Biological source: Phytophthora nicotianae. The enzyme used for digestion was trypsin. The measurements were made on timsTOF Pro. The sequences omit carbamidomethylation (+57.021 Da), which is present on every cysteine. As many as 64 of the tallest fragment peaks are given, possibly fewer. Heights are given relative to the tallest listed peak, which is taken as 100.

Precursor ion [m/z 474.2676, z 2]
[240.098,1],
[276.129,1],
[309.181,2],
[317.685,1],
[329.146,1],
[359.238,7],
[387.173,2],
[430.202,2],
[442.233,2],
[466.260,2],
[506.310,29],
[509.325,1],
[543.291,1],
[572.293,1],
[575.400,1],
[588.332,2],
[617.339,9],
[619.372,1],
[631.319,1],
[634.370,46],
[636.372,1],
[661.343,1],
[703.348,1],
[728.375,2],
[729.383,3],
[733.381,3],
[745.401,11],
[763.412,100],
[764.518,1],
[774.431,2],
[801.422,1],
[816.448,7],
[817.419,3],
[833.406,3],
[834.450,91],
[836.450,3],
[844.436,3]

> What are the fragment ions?
y5 2+ 317.685 | internal-AEQ 329.146 | y3 359.238 | b4 442.233 | y4 506.310 | y5-NH3 617.339 | y5 634.370 | y6-H2O 745.401 | y6 763.412 | y7-NH3 817.419 | y7 834.450

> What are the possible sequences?
LAEQFAIR (prob. 99%)

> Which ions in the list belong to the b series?
b4.

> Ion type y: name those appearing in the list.
y3, y4, y5, y6 and y7.

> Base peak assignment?
At m/z 763.412: y6, corresponding to the last 6 residues (EQFAIR), charge 1+.